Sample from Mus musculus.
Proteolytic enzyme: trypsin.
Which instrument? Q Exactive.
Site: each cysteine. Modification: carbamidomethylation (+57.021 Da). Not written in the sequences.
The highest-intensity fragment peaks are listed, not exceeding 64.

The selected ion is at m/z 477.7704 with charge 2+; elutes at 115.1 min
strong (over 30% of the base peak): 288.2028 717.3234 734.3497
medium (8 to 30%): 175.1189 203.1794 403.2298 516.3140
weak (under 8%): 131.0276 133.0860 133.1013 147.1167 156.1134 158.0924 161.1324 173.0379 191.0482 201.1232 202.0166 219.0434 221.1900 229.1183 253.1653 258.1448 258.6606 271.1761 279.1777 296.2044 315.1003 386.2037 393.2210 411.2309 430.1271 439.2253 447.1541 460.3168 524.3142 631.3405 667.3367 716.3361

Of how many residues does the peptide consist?
Residues: 8.

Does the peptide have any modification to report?
Yes, this peptide carries deamidation on N6.

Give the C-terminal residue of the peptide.
Arginine, symbol R.

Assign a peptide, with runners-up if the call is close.
LTHSLN[Deamidated]IR
Confidence in the match: 90%
Also possible: none

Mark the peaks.
158.09 = y1-17; 175.12 = y1; 201.12 = int(SL); 229.12 = int(LN[Deamidated]); 258.66 = y4^2; 271.18 = y2-17; 288.20 = y2; 386.20 = y3-17; 403.23 = y3; 439.23 = b4; 516.31 = y4; 667.34 = b6

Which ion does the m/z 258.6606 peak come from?
m/z 258.6606 corresponds to y4^2, i.e. the last 4 residues (LNIR), charge 2+.

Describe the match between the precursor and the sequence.
The theoretical m/z is 477.7720, which gives an error of -3.3 ppm.

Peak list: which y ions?
y1, y2, y3 and y4.

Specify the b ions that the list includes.
b4 and b6.